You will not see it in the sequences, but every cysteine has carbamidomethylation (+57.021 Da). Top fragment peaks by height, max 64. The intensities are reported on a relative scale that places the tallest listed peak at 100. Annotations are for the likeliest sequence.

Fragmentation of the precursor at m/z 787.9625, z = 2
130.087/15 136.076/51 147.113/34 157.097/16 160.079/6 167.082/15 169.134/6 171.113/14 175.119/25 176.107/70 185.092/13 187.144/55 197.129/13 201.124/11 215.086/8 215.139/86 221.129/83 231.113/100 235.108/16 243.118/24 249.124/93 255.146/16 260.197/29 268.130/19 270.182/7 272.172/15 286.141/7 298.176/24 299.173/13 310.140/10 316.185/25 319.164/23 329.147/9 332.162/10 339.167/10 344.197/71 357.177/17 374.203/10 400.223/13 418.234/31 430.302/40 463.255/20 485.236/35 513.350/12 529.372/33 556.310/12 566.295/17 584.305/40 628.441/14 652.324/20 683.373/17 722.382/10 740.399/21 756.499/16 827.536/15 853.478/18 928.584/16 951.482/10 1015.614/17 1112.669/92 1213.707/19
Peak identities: 130.087 -> y1-NH3, 147.113 -> y1, 157.097 -> int VG, 167.082 -> int PS-H2O, 171.113 -> int GI, 185.092 -> int PS, 187.144 -> int TI-CO, 197.129 -> int TI-H2O, 215.139 -> int TI, 221.129 -> a2, 231.113 -> b2-H2O, 249.124 -> b2, 260.197 -> y2, 268.130 -> int TPS-H2O, 270.182 -> int VGI, 286.141 -> int TPS, 298.176 -> int TIT-H2O, 299.173 -> int AQV, 316.185 -> int TIT, 344.197 -> b3-H2O, 357.177 -> int PSTA, 400.223 -> int TAQV, 430.302 -> y4, 463.255 -> b4, 485.236 -> int PSTAQ, 529.372 -> y5, 584.305 -> int PSTAQV, 628.441 -> y6, 756.499 -> y7, 827.536 -> y8, 928.584 -> y9, 1015.614 -> y10, 1112.669 -> y11, 1213.707 -> y12
Proposed peptide: FTITPSTAQVVGILK - confident
Modified residues: none; Formula: C73H123N17O21; Calculated mass: 1573.9079 Da; Explained intensity: 70%; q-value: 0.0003; Observed mass: 1573.910 Da; Stretches of unproven order: F1-T2, G12-I13

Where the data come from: Derived from Equus caballus. Digestion was done with trypsin. Spectrometer: Q Exactive.